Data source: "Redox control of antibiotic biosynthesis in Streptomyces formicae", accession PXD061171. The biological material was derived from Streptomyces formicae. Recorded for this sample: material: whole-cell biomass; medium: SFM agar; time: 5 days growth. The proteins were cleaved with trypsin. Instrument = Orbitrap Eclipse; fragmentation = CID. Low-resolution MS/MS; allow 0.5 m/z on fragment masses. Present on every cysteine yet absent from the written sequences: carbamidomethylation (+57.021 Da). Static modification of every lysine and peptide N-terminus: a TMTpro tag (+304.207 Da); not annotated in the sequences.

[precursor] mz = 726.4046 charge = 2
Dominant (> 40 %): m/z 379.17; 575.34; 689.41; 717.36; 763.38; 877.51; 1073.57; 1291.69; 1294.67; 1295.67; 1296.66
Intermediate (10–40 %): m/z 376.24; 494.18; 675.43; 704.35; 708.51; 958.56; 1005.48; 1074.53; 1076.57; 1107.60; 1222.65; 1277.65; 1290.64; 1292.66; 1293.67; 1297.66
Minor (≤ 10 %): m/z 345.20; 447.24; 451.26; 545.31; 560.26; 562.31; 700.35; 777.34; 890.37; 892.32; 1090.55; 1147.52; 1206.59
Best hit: GSLISDTEVAR, probability 0.99
Mods: only the fixed ones; Mass error: -0.4 ppm; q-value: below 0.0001; Protein match: Cell division initiation protein (KY5_5750, A0A291QGS6); Organism: Streptomyces formicae; Measured neutral mass: 1450.795 Da; Stretches of unproven order: S2-L3, S5-D6, T7-E8
Ions assigned:
1073.57 → y10-NH3
575.34 → y5
877.51 → b6
717.36 → precursor-H2O²⁺
675.43 → b4
1277.65 → b10
1074.53 → y10-NH3 M+1
1107.60 → b8
777.34 → y7
890.37 → y8
345.20 → y3
562.31 → b3
1206.59 → b9
1090.55 → y10